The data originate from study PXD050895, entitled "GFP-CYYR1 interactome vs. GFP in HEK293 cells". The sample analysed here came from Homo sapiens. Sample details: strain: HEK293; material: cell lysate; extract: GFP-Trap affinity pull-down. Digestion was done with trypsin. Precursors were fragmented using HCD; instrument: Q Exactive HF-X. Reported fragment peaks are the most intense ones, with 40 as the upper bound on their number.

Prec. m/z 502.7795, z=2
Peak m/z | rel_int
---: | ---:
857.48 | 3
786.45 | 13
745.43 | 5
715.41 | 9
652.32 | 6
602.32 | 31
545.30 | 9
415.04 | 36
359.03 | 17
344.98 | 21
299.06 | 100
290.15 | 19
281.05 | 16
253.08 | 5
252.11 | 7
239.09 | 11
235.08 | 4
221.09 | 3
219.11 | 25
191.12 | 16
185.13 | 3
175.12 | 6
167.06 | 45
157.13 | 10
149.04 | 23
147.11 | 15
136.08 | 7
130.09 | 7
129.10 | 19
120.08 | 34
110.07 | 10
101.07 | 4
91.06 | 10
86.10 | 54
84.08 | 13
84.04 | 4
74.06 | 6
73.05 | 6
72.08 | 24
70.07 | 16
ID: FAAIGPTTAR, probability 99%
Modifications: none
Molecular formula: C45H73N13O13
Precursor mass error: -0.6 ppm
Share of listed intensity explained: 36%
Bond coverage: 6 of 9
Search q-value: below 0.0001
Observed mass: 1003.544 Da
Matched peaks: 70.07 -> Imm-P, 74.06 -> Imm-T, 86.10 -> Imm-L/I, 120.08 -> Imm-F, 175.12 -> y1, 191.12 -> a2, 219.11 -> b2, 290.15 -> b3, 545.30 -> y5, 602.32 -> y6, 715.41 -> y7, 786.45 -> y8, 857.48 -> y9